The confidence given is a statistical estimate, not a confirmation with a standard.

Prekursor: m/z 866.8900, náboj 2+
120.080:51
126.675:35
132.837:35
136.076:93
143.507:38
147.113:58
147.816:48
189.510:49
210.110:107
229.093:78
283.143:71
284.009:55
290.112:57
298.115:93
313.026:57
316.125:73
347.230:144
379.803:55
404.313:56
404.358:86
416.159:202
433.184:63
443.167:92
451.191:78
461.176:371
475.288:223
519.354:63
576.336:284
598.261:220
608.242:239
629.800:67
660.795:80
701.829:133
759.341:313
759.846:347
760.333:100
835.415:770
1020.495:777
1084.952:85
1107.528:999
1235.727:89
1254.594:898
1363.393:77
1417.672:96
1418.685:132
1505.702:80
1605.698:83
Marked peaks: y12 at 1107.528, y13 at 1254.594, y11 at 1020.495, y9 at 835.415, b6-H2O at 461.176, y6 at 576.336, b7-H2O at 608.242, y5 at 475.288, y3 at 347.230, y14 iso1 at 1418.685, y14 at 1417.672, imm Y at 136.076, b5-H2O at 298.115, b4 at 229.093, b5 at 316.125, y1 at 147.113, imm F at 120.080
Interpretation: GGGGSYFSGQGSDTGASLK (prob. 0.99)
Mods: none
Elemental formula: C72H109N21O29
Intensity explained: 65%
Protein match: Transcription factor JunB (JUNB, P17275)
Organism: Homo sapiens
Observed mass: 1731.765 Da
Order not fixed by the main ion series: G9-Q10, G11-D13, G15-A16, S17-L18

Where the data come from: The sample material stems from Homo sapiens. The experiment used HCD for fragmentation.